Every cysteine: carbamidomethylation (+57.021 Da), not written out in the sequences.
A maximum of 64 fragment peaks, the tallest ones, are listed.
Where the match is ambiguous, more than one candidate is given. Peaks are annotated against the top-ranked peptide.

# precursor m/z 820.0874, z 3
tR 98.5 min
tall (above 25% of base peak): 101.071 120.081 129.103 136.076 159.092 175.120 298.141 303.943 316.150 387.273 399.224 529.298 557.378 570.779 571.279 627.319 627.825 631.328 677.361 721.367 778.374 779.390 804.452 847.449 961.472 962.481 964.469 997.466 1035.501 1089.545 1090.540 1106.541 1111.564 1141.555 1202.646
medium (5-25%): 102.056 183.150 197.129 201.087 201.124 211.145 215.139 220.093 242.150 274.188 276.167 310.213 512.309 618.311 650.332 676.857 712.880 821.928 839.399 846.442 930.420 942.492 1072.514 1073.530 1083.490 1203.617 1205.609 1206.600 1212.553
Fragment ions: 101.071 = a(2), 102.056 = imm. E, 159.092 = imm. W, 175.120 = y(1), 242.150 = VAA internal, 276.167 = y(2), 570.779 = b(12)(2+), 571.279 = b(12)(2+) isotope, 618.311 = b(13)-H2O(2+), 627.319 = b(13)(2+), 627.825 = b(13)(2+) isotope, 650.332 = y(5), 676.857 = b(14)(2+), 677.361 = b(14)(2+) isotope, 721.367 = y(6), 930.420 = b(10), 964.469 = y(8), 1035.501 = y(9), 1106.541 = y(10), 1205.609 = y(11)
ID: AGPEKTN[Deamidated]GSSPLLVAAWGACTLTR
Est. probability: 75%
Runners-up: other, probability 25%

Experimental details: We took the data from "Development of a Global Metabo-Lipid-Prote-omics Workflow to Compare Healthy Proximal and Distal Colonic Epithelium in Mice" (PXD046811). Source organism: Mus musculus. Sample conditions: genotype: wild type; health: healthy. Proteins were digested with trypsin. The fragmentation method was HCD, and the measurements were made on Q Exactive HF-X.